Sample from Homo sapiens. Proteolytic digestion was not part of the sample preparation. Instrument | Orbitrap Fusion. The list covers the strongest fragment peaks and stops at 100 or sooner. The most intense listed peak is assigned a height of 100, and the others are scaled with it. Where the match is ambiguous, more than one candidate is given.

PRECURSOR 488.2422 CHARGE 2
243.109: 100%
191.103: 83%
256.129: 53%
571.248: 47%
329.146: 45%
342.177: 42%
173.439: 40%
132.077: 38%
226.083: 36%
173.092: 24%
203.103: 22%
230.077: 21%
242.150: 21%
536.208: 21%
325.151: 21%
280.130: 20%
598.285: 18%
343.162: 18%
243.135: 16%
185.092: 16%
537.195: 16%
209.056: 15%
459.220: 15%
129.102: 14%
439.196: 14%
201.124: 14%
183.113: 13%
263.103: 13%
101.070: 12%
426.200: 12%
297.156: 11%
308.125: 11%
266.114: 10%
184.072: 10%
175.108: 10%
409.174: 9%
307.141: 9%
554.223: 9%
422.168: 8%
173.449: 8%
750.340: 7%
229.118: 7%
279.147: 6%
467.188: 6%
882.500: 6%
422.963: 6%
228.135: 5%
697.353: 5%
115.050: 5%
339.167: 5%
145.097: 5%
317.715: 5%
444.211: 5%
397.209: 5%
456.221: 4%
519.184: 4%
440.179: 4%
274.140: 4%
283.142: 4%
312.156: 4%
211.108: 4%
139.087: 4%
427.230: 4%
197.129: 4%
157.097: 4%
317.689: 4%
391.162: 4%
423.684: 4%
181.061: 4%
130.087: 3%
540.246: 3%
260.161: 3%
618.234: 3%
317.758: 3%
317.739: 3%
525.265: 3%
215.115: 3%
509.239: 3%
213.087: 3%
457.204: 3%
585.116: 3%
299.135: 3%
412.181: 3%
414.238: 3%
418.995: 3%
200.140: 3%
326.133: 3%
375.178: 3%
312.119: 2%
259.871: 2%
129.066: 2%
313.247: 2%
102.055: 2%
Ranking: {"NQVNDLTTA": "98%"}
Elemental formula: C39H66N12O17 | Explained intensity: 41% | Cleavages seen: 5 of 8 | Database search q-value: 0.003 | Protein: Small kinetochore-associated protein (KNSTRN, Q9Y448) | Protein positions: 298-306 | Organism: Homo sapiens | Measured neutral mass: 974.470 Da
Peaks accounted for:
191.103 y2 +TA
243.109 b2 +NQ
342.177 b3 +V
456.221 b4 +N
571.248 b5 +D
173.092 y2-H2O
274.140 y3-H2O
226.083 b2-NH3
325.151 b3-NH3
439.196 b4-NH3
554.223 b5-NH3
215.115 a2
329.146 VND internal
343.162 NDL internal
444.211 NDLT internal
457.204 QVND internal
101.070 Q immonium